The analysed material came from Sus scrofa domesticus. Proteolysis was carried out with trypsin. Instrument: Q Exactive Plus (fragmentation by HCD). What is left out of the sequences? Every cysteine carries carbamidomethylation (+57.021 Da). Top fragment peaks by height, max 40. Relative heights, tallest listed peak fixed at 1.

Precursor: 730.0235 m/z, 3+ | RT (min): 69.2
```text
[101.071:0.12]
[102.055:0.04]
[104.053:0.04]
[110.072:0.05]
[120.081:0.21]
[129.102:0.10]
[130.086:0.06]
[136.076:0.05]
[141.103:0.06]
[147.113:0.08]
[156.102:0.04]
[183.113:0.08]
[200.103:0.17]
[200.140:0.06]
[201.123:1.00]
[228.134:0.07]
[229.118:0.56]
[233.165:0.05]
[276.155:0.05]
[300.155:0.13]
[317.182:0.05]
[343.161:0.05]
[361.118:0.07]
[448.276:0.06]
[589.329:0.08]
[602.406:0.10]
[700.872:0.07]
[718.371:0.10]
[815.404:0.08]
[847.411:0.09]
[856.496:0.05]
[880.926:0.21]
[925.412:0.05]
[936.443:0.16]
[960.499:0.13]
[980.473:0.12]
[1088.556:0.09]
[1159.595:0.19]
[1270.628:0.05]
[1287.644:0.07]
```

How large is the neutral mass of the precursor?
2187.049 Da, i.e. (m/z − 1.00728) × 3.

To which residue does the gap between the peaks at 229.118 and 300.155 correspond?
The interval measures 71.037 and matches alanine (A), residue mass 71.037.

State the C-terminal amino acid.
Lysine [K].

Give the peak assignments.
201.123 [a2], 229.118 [b2], 880.926 [y15++], 1159.595 [y10], 200.103 [internal AQ], 936.443 [y16-NH3++], 960.499 [y8], 300.155 [b3], 980.473 [y17++], 101.071 [Q immonium], 718.371 [y6], 129.102 [y1-H2O], 1088.556 [y9], 847.411 [y7], 815.404 [y14++], 147.113 [y1], 589.329 [y5], 361.118 [internal MND], 1287.644 [y11], 700.872 [y12++], 130.086 [y1-NH3], 343.161 [internal NDL], 1270.628 [y11-NH3], 276.155 [y2], 102.055 [E immonium], 104.053 [M immonium]

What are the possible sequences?
DLAQMNDLQAQLEEANKEK, 99%

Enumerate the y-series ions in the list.
y1, y2, y5, y6, y7, y8, y9, y10, y11, y12, y14, y15 and y17.

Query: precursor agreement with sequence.
Calculation gives m/z 730.0232, hence an error of +0.4 ppm.

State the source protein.
Unconventional myosin-XVIIIa (A0A8D1J2S8), residues 1768 to 1786 (other genes whose proteins hold it: 93).